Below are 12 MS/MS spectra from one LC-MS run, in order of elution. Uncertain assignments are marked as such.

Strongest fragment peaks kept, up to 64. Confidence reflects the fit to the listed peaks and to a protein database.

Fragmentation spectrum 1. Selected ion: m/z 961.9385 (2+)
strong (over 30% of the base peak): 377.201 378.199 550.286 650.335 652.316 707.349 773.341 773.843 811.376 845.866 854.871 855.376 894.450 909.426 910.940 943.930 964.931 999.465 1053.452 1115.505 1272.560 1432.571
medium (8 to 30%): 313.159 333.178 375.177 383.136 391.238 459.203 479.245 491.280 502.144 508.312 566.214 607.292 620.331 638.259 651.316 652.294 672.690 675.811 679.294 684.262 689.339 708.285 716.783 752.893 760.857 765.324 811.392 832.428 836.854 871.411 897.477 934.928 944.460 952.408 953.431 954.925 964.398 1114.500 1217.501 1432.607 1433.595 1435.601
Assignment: TLYLC(+57.02)GTDEYGTATETK
Confidence: 99%
Fragment ions: 377.201 [y3], 378.199 [b3], 491.280 [b4], 650.335 [y6], 651.316 [b5], 689.339 [y7-H2O], 707.349 [y7], 708.285 [y13-NH3²⁺], 773.341 [y14²⁺], 773.843 [y14²⁺ iso1], 845.866 [y15-H2O²⁺], 854.871 [y15²⁺], 855.376 [y15²⁺ iso1], 953.431 [parent-NH3²⁺], 999.465 [y9], 1053.452 [b9], 1114.500 [y10], 1115.505 [y10 iso1], 1272.560 [y12], 1432.607 [y13]

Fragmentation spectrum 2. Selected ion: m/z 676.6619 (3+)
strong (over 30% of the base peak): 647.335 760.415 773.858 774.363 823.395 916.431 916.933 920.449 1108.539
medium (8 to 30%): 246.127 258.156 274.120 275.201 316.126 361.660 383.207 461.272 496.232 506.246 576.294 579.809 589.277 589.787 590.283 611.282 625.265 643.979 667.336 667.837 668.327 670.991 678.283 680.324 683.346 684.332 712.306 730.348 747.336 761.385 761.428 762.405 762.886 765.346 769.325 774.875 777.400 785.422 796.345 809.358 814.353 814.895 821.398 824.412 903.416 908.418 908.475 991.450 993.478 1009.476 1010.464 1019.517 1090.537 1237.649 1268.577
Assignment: (+26.02)-VAWVSHDSTVC(+57.02)LADADKK
Confidence: 75%
Other possibilities: something unlisted, probability 25%
Fragment ions: 246.127 [int C(+57.02)L-CO], 274.120 [int C(+57.02)L], 383.207 [b3], 461.272 [y4], 496.232 [b9-H2O²⁺], 576.294 [y5], 647.335 [y6], 670.991 [parent-NH3³⁺], 730.348 [y13²⁺], 760.415 [y7], 765.346 [y14-NH3²⁺], 773.858 [y14²⁺], 774.363 [y14²⁺ iso1], 814.895 [y15-NH3²⁺], 821.398 [b7], 823.395 [y15²⁺], 903.416 [y8-NH3], 908.418 [b8], 916.431 [y16²⁺], 916.933 [y16²⁺ iso1], 920.449 [y8], 991.450 [b9-H2O], 1009.476 [b9], 1019.517 [y9], 1090.537 [b10-H2O], 1108.539 [b10], 1268.577 [b11]

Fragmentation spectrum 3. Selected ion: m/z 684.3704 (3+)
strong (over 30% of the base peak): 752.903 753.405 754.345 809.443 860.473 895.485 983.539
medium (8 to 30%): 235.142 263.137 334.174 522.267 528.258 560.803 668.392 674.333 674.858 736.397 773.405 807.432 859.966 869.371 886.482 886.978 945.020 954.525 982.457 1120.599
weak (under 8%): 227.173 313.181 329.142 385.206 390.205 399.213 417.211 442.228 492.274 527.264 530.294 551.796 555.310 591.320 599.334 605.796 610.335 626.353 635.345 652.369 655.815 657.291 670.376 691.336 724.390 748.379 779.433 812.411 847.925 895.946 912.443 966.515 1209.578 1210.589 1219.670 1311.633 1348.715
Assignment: LLEAQIATGGIIDPKESHR via the M+3 peak
Confidence: 55%
Other possibilities: something unlisted, probability 45%
Fragment ions: 227.173 [b2], 399.213 [y3], 528.258 [y4], 555.310 [b5], 668.392 [b6], 753.405 [y6], 859.966 [b17-H2O²⁺], 860.473 [b17-NH3²⁺], 954.525 [b10]

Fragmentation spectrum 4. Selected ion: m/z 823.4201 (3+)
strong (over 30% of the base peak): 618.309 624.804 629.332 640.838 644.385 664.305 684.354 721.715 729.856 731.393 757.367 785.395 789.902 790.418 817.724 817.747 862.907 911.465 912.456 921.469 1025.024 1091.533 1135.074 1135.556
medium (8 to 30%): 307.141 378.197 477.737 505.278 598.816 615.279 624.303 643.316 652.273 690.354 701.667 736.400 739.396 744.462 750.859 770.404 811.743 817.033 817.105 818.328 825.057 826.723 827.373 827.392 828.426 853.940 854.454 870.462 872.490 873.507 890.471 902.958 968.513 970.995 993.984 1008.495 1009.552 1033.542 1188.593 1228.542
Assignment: TGFINLDKPSNPSSHEVVAWIR via the M+1 peak
Confidence: 85%
Other possibilities: something unlisted, probability 15%
Fragment ions: 505.278 [y8²⁺], 629.332 [b6-NH3], 640.838 [y11²⁺], 644.385 [y5], 729.856 [b14²⁺], 770.404 [y20³⁺], 789.902 [y14²⁺], 817.105 [parent-H2O³⁺], 853.940 [y15²⁺], 862.907 [b16²⁺], 872.490 [y7], 902.958 [y16-NH3²⁺], 911.465 [y16²⁺], 912.456 [b17²⁺], 968.513 [b9-H2O], 1009.552 [y8], 1025.024 [y18²⁺]

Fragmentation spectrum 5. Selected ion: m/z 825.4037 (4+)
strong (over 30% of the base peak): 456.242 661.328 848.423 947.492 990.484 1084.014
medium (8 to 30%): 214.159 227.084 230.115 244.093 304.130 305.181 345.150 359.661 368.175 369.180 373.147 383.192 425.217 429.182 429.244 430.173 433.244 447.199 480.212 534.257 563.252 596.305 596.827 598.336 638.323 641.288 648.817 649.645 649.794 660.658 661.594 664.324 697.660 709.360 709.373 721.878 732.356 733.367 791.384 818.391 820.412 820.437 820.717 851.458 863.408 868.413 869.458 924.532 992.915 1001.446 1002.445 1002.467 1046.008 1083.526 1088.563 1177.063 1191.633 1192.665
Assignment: VDHQTGPIVWGEPGTN(-17.03)GQHAFYQLIHQGTK
Confidence: 25%
Other possibilities: VDHQTGPIVWGEPGTNGQ(-17.03)HAFYQLIHQGTK, probability 15%; something unlisted, probability 60%
The site of the modification is ambiguous.
Fragment ions, taking the likeliest candidate: 305.181 [y3], 359.661 [b7-NH3²⁺], 368.175 [b7²⁺], 373.147 [int WGE], 433.244 [y4], 480.212 [b4], 563.252 [b5-H2O], 660.658 [y18³⁺], 721.878 [y12²⁺], 848.423 [b8], 924.532 [y8], 947.492 [b9], 990.484 [y18²⁺], 1046.008 [y19-H2O²⁺], 1083.526 [y20²⁺]

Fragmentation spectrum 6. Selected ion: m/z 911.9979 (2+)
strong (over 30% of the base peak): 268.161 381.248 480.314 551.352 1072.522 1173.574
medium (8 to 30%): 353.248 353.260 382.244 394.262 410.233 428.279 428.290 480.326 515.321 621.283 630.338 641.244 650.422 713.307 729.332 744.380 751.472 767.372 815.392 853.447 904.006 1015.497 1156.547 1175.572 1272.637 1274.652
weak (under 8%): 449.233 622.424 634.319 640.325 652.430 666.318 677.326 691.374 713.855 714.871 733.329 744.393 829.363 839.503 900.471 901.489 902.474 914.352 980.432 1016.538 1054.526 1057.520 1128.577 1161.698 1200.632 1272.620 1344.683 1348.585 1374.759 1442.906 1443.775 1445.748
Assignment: (+26.02)-LGAIVAVTGDGVNDSPALK
Confidence: 90%
Fragment ions: 268.161 [b3], 381.248 [b4], 428.290 [y4], 480.314 [b5], 515.321 [y5], 551.352 [b6], 622.424 [a7], 630.338 [y6], 650.422 [b7], 744.393 [y7], 751.472 [b8], 900.471 [y9], 1015.497 [y10], 1054.526 [y11-H2O], 1072.522 [y11], 1156.547 [y12-NH3], 1173.574 [y12], 1272.637 [y13]

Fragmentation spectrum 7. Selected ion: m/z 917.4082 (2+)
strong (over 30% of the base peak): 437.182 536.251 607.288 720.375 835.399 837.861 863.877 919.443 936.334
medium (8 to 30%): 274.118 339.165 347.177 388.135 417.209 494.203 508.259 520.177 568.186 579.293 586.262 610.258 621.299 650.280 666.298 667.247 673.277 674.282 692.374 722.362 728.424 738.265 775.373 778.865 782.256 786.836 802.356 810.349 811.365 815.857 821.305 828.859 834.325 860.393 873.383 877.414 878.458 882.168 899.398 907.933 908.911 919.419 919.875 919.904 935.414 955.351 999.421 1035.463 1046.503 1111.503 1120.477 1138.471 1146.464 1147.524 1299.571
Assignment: LC(+57.02)YVALDFENEM(+15.99)ATAA
Confidence: 75%
Other possibilities: something unlisted, probability 25%
Fragment ions: 274.118 [b2], 437.182 [b3], 494.203 [int C(+57.02)YVA], 508.259 [a4], 536.251 [b4], 579.293 [a5], 607.288 [b5], 692.374 [a6], 720.375 [b6], 834.325 [y8-H2O], 835.399 [b7], 999.421 [y9], 1111.503 [b9]

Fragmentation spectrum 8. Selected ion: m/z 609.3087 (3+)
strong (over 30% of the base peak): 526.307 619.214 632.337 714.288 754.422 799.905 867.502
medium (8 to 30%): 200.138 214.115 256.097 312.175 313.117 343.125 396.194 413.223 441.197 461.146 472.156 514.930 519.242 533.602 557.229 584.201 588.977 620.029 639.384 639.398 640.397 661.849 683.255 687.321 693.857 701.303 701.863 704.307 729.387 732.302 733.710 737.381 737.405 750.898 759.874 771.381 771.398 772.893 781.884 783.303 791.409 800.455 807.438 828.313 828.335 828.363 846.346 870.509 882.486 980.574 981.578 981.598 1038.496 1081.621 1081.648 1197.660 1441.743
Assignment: (+57.02)-GLGTDEDTIIDIITHR
Confidence: 75%
Other possibilities: something unlisted, probability 25%
Fragment ions: 200.138 [a2], 312.175 [y2], 396.194 [y3-NH3], 413.223 [y3], 526.307 [y4], 533.602 [y14³⁺], 639.398 [y5], 737.405 [y6-NH3], 754.422 [y6], 771.398 [y13²⁺], 799.905 [y14²⁺], 828.335 [b8-H2O], 846.346 [b8], 867.502 [y7], 980.574 [y8], 981.578 [y8 iso1], 1081.648 [y9]

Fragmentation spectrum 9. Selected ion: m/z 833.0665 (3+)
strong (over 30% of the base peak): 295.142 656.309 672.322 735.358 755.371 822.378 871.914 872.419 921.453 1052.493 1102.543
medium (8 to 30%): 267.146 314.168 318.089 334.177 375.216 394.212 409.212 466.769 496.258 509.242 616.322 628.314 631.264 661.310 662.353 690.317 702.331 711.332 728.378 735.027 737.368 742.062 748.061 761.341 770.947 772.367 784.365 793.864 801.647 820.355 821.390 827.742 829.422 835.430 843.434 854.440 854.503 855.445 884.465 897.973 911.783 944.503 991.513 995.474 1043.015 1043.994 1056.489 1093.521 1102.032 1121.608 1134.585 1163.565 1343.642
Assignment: FFVN(+0.98)FVVGQDPGSDVAFHFNPR
Confidence: 95%
Fragment ions: 267.146 [y4²⁺], 295.142 [b2], 394.212 [b3], 409.212 [y6²⁺], 509.242 [b4], 628.314 [a5], 656.309 [b5], 672.322 [y12²⁺], 735.027 [y20³⁺], 735.358 [y20³⁺ iso1], 737.368 [b6-H2O], 755.371 [b6], 793.864 [y14²⁺], 822.378 [y15²⁺], 854.440 [b7], 871.914 [y16²⁺], 872.419 [y16²⁺ iso1], 921.453 [y17²⁺], 1043.994 [y19-NH3²⁺], 1052.493 [y19²⁺], 1056.489 [b19²⁺], 1093.521 [y20-NH3²⁺], 1102.032 [y20²⁺], 1102.543 [y9], 1343.642 [y12]

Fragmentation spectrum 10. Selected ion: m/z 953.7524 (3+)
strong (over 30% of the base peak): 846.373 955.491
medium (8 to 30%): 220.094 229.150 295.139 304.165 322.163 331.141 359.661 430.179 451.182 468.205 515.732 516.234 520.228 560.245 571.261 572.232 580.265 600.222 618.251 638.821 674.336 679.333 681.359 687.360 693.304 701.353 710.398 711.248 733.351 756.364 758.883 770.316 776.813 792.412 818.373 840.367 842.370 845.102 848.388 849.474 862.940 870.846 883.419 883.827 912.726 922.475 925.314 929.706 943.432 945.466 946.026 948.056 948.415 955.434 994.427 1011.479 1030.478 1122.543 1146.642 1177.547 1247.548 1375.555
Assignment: C(+57.02)PEALFQPSFLGMESC(+57.02)GIHETTFNS
Confidence: 85%
Other possibilities: something unlisted, probability 15%
Fragment ions: 220.094 [y2], 451.182 [y4-NH3], 468.205 [y4], 571.261 [b5], 618.251 [y11-NH3²⁺], 776.813 [y14-NH3²⁺], 846.373 [b7], 943.432 [b8], 1030.478 [b9], 1177.547 [b10]

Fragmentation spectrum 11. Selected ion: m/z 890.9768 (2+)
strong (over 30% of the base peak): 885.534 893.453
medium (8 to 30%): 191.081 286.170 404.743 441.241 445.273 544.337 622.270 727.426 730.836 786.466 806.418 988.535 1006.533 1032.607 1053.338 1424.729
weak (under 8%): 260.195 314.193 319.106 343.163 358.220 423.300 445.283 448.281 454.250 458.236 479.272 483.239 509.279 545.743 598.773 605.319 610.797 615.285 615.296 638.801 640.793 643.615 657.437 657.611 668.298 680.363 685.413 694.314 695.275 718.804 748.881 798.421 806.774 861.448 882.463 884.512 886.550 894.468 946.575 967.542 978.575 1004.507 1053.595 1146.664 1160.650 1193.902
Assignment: LATAYDNFVELVANLK
Confidence: 99%
Fragment ions: 260.195 [y2], 286.170 [b3], 445.273 [y4], 544.337 [y5], 657.437 [y6], 786.466 [y7], 882.463 [parent-NH3²⁺], 885.534 [y8], 1032.607 [y9], 1146.664 [y10], 1424.729 [y12]

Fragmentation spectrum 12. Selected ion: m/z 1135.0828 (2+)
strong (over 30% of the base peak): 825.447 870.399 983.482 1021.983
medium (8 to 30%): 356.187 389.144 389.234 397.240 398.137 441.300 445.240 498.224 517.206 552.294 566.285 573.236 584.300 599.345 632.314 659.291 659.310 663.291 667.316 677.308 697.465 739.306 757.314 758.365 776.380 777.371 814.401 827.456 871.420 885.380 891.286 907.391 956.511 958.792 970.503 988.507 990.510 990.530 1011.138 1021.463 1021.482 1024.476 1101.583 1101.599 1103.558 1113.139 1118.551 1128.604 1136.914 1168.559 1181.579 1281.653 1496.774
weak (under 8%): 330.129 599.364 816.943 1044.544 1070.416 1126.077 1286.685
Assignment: DGT(-18.01)VLC(+57.02)ELINALYPEGQAPVK
Confidence: 15%
Other possibilities: D(-18.01)GTVLC(+57.02)ELINALYPEGQAPVK, probability 15%; DGTVLC(+57.02)E(-18.01)LINALYPEGQAPVK, probability 5%; something unlisted, probability 65%
The site of the modification is ambiguous.
Fragment ions, taking the likeliest candidate: 397.240 [y4-NH3], 445.240 [int ALYP], 599.345 [y6], 739.306 [b7-H2O], 757.314 [b7], 825.447 [y8], 870.399 [b8], 970.503 [y9-H2O], 983.482 [b9], 988.507 [y9], 1101.599 [y10], 1126.077 [parent-H2O²⁺], 1168.559 [b11], 1281.653 [b12], 1286.685 [y12]

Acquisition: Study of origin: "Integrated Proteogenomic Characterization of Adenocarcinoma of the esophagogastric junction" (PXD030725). Sample organism: Homo sapiens. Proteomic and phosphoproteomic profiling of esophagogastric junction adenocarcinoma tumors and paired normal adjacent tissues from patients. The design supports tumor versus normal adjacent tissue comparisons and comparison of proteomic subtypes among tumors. The digestion used trypsin. Analysis was carried out on autoflex.